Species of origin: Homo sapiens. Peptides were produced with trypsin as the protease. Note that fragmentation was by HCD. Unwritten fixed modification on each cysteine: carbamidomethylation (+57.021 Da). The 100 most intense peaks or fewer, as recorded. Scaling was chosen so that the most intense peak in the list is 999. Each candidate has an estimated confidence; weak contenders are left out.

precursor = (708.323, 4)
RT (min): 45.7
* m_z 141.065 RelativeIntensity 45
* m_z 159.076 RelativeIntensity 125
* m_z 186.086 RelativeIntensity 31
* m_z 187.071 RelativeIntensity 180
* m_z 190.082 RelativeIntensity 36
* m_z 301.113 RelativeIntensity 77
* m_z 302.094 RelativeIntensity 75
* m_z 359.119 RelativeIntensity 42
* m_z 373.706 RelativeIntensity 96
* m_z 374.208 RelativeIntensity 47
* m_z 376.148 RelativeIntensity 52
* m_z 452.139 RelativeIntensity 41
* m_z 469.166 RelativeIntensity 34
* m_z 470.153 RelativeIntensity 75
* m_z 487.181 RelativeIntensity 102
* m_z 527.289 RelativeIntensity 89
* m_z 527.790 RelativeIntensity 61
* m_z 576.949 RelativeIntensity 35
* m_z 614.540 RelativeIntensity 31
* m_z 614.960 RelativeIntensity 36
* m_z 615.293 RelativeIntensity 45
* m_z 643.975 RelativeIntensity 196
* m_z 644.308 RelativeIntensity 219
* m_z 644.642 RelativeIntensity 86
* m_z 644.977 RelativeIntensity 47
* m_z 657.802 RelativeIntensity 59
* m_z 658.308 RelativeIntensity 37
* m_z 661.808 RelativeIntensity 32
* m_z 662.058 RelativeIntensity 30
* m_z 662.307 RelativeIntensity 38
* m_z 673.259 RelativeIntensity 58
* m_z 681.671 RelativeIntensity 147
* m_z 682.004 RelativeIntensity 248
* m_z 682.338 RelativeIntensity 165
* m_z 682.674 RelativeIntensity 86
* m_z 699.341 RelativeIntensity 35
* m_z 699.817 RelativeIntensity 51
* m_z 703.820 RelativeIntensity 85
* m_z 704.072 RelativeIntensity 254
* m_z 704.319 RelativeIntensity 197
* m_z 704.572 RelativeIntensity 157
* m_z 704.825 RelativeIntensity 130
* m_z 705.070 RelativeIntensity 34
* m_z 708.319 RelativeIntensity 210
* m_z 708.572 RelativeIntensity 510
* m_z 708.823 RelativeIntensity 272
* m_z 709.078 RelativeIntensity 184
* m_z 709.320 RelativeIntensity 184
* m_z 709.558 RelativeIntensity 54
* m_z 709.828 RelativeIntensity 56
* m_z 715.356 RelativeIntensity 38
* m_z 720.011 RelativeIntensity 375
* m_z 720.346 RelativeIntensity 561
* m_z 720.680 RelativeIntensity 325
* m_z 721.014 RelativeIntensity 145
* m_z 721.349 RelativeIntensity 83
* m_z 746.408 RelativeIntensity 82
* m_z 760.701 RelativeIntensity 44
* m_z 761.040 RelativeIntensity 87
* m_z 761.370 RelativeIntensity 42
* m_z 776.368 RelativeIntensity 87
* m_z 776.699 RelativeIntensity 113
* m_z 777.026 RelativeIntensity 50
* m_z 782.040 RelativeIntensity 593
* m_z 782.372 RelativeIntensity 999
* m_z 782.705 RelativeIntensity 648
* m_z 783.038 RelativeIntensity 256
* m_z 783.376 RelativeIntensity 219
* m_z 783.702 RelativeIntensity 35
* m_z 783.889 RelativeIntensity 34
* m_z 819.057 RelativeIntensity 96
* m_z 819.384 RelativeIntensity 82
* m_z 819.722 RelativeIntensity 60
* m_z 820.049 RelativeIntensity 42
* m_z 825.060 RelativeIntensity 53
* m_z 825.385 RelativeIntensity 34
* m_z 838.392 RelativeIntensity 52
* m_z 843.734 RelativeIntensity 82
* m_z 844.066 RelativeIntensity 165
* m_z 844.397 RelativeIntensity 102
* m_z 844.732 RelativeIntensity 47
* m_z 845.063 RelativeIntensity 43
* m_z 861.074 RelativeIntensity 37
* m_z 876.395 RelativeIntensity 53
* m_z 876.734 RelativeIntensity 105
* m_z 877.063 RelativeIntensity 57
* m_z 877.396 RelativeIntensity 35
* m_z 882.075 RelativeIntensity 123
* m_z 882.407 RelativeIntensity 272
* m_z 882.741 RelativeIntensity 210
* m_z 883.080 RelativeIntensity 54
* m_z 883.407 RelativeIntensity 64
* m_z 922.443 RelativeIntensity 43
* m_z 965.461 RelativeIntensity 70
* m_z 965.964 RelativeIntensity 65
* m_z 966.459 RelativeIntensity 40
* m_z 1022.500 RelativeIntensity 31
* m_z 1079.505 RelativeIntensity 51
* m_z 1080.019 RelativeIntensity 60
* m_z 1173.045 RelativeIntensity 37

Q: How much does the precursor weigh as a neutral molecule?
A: 2829.263 Da, obtained as 4 × (m/z − 1.00728).

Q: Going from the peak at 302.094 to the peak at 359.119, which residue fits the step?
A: The residue matching the gap of 57.025 is glycine (G), residue mass 57.021.

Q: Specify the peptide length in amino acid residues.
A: It has 24 residues.

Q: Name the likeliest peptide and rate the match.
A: GEDGQWDLSNYHLM(ox)DLGHPHHSIR (prob. 0.99)

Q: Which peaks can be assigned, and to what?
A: 159.076 a2; 186.086 internal GQ; 187.071 b2; 301.113 internal DGQ; 302.094 b3; 359.119 b4; 373.706 y6(2+); 374.208 y6(2+) M+1; 469.166 b5-18; 470.153 b5-17; 487.181 b5; 527.289 y9(2+); 527.790 y9(2+) M+1; 576.949 y14(3+); 614.960 y15(3+); 615.293 y15(3+) M+1; 643.975 y16(3+); 644.308 y16(3+) M+1; 644.642 y16(3+) M+2; 644.977 y16(3+) M+3; 661.808 y22(4+); 662.058 y22(4+) M+1; 662.307 y22(4+) M+2; 673.259 b6; 681.671 y17(3+); 682.004 y17(3+) M+1; 682.338 y17(3+) M+2; 682.674 y17(3+) M+3; 703.820 precursor-18(4+); 704.072 precursor-17(4+); 704.319 precursor-17(4+) M+1; 704.572 precursor-17(4+) M+2; 704.825 precursor-17(4+) M+3; 708.319 precursor(4+); 708.572 precursor(4+) M+1; 708.823 precursor(4+) M+2; 709.078 precursor(4+) M+3; 720.011 y18(3+); 720.346 y18(3+) M+1; 720.680 y18(3+) M+2; 721.014 y18(3+) M+3; 746.408 y6; 782.040 y19(3+); 782.372 y19(3+) M+1; 782.705 y19(3+) M+2; 783.038 y19(3+) M+3; 843.734 y21(3+); 844.066 y21(3+) M+1; 844.397 y21(3+) M+2; 844.732 y21(3+) M+3; 882.075 y22(3+); 882.407 y22(3+) M+1; 882.741 y22(3+) M+2; 883.080 y22(3+) M+3; 965.461 y16(2+); 965.964 y16(2+) M+1; 966.459 y16(2+) M+2; 1079.505 y18(2+)